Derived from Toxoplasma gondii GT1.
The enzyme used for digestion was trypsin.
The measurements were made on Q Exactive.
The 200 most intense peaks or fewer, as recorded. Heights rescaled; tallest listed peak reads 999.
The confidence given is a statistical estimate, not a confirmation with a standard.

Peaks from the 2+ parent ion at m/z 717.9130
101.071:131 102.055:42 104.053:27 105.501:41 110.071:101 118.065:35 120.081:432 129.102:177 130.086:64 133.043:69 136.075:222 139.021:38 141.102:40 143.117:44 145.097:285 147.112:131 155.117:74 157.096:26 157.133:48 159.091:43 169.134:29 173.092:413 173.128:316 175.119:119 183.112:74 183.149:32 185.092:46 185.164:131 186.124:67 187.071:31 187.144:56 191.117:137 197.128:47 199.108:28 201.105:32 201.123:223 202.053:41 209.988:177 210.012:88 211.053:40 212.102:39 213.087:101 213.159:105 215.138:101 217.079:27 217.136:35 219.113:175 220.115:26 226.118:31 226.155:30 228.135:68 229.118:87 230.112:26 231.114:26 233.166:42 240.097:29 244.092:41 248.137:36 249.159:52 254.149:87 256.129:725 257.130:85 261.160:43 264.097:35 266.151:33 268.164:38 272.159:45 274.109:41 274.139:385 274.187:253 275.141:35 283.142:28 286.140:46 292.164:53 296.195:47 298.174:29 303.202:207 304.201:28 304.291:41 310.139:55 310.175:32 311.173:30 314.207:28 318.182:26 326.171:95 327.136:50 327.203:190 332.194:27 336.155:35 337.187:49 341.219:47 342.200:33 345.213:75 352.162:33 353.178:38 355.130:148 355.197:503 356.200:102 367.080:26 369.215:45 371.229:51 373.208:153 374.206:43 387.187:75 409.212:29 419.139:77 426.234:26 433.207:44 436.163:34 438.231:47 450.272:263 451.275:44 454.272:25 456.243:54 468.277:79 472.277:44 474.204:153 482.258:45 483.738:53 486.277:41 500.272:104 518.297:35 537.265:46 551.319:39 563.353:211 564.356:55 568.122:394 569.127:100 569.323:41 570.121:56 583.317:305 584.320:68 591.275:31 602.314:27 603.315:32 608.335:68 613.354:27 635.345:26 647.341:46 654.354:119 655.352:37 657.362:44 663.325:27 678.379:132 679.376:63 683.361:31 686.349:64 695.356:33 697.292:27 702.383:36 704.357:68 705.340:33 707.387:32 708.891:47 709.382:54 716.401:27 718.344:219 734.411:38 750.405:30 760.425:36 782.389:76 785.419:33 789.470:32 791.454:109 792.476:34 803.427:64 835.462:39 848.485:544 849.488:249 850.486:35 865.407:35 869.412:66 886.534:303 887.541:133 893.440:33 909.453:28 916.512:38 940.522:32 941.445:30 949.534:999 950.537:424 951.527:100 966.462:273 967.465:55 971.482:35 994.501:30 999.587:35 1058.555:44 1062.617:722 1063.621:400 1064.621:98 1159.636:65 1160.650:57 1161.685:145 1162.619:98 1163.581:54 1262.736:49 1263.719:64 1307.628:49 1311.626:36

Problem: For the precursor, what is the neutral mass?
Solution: 1433.811 Da, where the mass equals 2 times (m/z − 1.00728).

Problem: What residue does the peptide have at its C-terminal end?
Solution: Lysine, i.e. K.

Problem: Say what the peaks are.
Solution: [(120.08, "imm. F"), (129.10, "y1-H2O"), (130.09, "y1-NH3"), (145.10, "a2"), (147.11, "y1"), (157.10, "internal GV"), (173.09, "b2"), (173.13, "internal TV-CO"), (183.11, "internal TV-H2O"), (185.16, "internal VI-CO"), (187.14, "internal IT-CO"), (197.13, "internal IT-H2O"), (201.12, "internal TV"), (213.16, "internal VI"), (215.14, "internal IT"), (229.12, "internal LD"), (233.17, "internal LF-CO"), (254.15, "internal ATV-H2O"), (256.13, "b3-H2O"), (257.13, "b3-H2O iso1"), (261.16, "internal LF"), (272.16, "internal ATV"), (274.14, "b3"), (275.14, "b3 iso1"), (286.14, "internal GLD"), (296.20, "internal TVI-H2O"), (303.20, "y3"), (314.21, "internal TVI"), (318.18, "internal LFG"), (342.20, "internal LDL"), (345.21, "a4"), (355.20, "b4-H2O"), (356.20, "b4-H2O iso1"), (371.23, "internal VITG"), (373.21, "b4"), (387.19, "internal TGLD"), (433.21, "internal DLFG"), (450.27, "y4"), (451.28, "y4 iso1"), (468.28, "b5-H2O"), (563.35, "y5"), (564.36, "y5 iso1"), (569.32, "b6-H2O"), (678.38, "y6"), (679.38, "y6 iso1"), (848.49, "y8"), (849.49, "y8 iso1"), (850.49, "y8 iso2"), (949.53, "y9"), (950.54, "y9 iso1"), (1062.62, "y10"), (1063.62, "y10 iso1"), (1064.62, "y10 iso2"), (1161.69, "y11"), (1262.74, "y12")]

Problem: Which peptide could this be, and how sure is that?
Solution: TATVITGLDLFGVK - 99%
Looks chimeric with: AFLPDILANATDQQAPPDVR/3 at m/z 718.04, with y1 175.12, b2 219.11, y2 274.19, b3 332.19, y5 583.32, y6 654.35, b6 657.36, y12 1311.63